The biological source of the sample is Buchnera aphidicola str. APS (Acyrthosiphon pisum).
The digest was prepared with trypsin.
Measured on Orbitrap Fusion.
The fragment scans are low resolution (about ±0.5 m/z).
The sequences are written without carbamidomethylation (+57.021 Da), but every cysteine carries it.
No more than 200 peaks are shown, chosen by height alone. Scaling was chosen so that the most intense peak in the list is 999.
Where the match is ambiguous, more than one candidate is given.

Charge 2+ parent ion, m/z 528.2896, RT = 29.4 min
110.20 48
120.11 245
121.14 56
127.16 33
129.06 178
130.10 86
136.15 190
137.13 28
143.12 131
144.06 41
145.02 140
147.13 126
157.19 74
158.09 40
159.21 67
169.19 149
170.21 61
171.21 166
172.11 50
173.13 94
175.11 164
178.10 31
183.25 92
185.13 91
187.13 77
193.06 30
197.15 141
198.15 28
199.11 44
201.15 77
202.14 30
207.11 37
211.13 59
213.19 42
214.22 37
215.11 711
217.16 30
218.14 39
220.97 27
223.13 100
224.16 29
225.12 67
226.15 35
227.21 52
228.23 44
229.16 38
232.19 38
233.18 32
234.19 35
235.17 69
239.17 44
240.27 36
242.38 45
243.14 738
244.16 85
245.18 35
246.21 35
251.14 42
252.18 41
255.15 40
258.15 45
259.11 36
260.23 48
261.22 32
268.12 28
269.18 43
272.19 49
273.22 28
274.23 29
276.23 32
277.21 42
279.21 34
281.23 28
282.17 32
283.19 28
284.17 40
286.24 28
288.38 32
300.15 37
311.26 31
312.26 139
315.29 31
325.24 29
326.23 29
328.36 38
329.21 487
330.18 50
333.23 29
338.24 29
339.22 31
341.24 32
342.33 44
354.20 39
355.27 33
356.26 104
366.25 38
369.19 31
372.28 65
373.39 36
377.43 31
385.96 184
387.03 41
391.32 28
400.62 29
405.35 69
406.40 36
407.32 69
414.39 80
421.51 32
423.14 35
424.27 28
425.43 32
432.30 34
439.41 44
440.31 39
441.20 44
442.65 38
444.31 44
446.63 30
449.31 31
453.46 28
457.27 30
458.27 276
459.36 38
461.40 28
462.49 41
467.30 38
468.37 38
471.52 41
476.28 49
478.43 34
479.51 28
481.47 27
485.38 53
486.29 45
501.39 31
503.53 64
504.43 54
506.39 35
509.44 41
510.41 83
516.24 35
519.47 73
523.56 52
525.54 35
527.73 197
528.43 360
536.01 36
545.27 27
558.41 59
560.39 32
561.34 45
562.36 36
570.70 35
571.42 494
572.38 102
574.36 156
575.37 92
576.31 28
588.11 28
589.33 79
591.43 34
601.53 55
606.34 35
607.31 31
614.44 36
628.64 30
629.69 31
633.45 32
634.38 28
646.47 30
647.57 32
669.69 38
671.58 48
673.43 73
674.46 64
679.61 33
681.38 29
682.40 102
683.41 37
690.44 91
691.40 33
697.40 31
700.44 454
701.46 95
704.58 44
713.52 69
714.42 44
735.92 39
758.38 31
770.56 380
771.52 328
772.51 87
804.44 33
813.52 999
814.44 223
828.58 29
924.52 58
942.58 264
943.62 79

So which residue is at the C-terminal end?
Arginine, symbol R.

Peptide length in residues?
Number of residues: 9.

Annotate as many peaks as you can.
175.11 -> y1 +R, 232.19 -> y2 +G, 329.21 -> y3 +P, 458.27 -> y4 +E, 571.42 -> y5 +I, 700.44 -> y6 +E, 813.52 -> y7 +L, 942.58 -> y8 +E, 243.14 -> b2 +IE, 356.26 -> b3 +L, 485.38 -> b4 +E, 312.26 -> y3-NH3, 682.40 -> y6-H2O, 338.24 -> b3-H2O, 467.30 -> b4-H2O, 215.11 -> a2, 459.36 -> y4 M+1, 572.38 -> y5 M+1, 701.46 -> y6 M+1, 814.44 -> y7 M+1, 943.62 -> y8 M+1

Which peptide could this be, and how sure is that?
IELEIEPGR
Confidence in the match: 99%